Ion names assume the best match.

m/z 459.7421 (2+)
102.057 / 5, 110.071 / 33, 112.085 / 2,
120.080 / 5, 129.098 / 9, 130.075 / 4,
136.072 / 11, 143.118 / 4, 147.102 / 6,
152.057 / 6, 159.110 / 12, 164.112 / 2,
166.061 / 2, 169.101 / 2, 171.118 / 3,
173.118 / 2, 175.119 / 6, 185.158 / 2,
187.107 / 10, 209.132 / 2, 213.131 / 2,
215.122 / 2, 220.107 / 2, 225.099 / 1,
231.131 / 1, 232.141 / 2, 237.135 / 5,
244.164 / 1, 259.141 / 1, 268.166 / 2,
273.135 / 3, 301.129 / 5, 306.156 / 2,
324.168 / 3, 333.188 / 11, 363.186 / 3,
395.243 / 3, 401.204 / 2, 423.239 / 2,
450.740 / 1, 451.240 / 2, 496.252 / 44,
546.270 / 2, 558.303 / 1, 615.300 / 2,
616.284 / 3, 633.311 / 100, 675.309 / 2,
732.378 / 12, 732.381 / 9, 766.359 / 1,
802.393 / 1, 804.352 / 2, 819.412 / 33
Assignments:
- 110.071: Imm-H
- 175.119: y1
- 187.107: b2
- 232.141: y2
- 237.135: internal VH
- 268.166: b3-H2O
- 273.135: internal HY-CO
- 301.129: internal HY
- 306.156: internal SVH-H2O
- 324.168: internal SVH
- 333.188: y3
- 395.243: a4
- 401.204: y7-H2O^2
- 423.239: b4
- 450.740: prec-H2O^2
- 451.240: prec-H2O^2 13C
- 496.252: y4
- 615.300: y5-H2O
- 616.284: y5-NH3
- 633.311: y5
- 732.378: y6
- 819.412: y7
Candidate: VSVHYTGR, probability 0.99
Mods: none; Theoretical neutral mass: 917.4719 Da; Precursor error: -2.5 ppm; Backbone bonds with an ion: 7 of 7; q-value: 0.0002; Precursor neutral mass: 917.470 Da; Specificity: one end was not made by the enzyme; Residues whose order the peaks leave open: none

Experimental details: Proteolysis was carried out with trypsin.